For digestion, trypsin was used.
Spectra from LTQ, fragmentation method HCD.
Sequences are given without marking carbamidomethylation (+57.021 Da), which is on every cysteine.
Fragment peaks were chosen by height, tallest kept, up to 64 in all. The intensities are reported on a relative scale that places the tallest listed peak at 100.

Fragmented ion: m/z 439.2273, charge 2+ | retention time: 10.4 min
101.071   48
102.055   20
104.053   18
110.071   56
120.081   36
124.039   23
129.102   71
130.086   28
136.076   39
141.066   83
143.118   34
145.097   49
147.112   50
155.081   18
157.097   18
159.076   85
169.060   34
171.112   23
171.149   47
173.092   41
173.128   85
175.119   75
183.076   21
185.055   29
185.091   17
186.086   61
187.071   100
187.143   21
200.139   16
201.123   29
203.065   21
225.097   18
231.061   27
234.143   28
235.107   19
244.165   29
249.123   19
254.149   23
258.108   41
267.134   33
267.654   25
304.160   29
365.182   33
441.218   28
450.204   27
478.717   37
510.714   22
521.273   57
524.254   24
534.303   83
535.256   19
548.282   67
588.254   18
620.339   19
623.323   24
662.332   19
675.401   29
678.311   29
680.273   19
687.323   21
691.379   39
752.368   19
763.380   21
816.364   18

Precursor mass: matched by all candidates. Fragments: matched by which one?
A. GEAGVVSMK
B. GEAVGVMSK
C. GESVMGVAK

B fits best.

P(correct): 0.99
Fragment ions:
y1+ 147.112
y2+ 234.143
y3+ 365.182
y5+ 521.273
y6+ 620.339
y7+ 691.379
b2+ 187.071
b3+ 258.108
y1-H2O+ 129.102
y1-NH3+ 130.086
b2-H2O+ 169.060
a2+ 159.076
imm(E) 102.055
imm(M) 104.053